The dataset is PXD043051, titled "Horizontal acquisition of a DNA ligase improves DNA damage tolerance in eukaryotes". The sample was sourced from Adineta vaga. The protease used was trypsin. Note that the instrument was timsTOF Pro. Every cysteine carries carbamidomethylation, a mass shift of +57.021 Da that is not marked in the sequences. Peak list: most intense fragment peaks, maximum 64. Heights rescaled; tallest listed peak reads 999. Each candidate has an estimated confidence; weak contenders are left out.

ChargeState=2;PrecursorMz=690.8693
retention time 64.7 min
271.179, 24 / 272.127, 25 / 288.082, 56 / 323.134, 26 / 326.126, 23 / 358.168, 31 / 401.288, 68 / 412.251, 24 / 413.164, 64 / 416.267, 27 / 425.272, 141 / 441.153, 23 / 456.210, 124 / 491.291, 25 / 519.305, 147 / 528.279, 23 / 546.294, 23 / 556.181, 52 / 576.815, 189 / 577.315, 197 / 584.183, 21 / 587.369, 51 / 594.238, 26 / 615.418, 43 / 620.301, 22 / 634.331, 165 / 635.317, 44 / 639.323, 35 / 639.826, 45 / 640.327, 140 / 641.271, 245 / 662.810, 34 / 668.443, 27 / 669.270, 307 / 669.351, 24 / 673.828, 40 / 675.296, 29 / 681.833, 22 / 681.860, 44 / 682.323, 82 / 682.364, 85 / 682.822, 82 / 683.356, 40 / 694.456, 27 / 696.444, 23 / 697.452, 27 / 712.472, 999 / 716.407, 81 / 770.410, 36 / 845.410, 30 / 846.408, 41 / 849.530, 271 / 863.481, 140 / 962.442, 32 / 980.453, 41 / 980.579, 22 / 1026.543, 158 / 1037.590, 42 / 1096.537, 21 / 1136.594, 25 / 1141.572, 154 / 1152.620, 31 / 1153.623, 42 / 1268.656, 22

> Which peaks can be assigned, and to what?
| m/z | ion |
|---|---|
| 401.288 | y(3) |
| 615.418 | y(5) |
| 712.472 | y(6) |
| 849.530 | y(7) |
| 425.272 | y(7)++ |
| 980.579 | y(8) |
| 1037.590 | y(9) |
| 519.305 | y(9)++ |
| 1152.620 | y(10) |
| 576.815 | y(10)++ |
| 669.270 | b(6) |
| 980.453 | b(9) |
| 271.179 | y(2)-NH3 |
| 694.456 | y(6)-H2O |
| 416.267 | y(7)-H2O++ |
| 326.126 | b(6)-H2O++ |
| 962.442 | b(9)-H2O |
| 641.271 | a(6) |
| 681.860 | precursor-H2O++ |
| 682.364 | precursor-NH3++ |
| 441.153 | internal DGMH |
| 577.315 | y(10)++ isotope |
| 1153.623 | y(10) isotope |

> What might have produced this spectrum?
- VEDGMHPTIIIR [99%]

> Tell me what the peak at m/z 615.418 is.
At m/z 615.418 the ion is y(5), which denotes the last 5 residues (TIIIR), charge 1+.

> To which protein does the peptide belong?
T-complex protein 1 subunit eta (XAT740_LOCUS27253, A0A815B8G1, Adineta ricciae), residues 512 to 523; the same sequence is also encoded elsewhere (other genes: 1).

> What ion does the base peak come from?
It is y(6) at m/z 712.472: the last 6 residues (PTIIIR), charge 1+.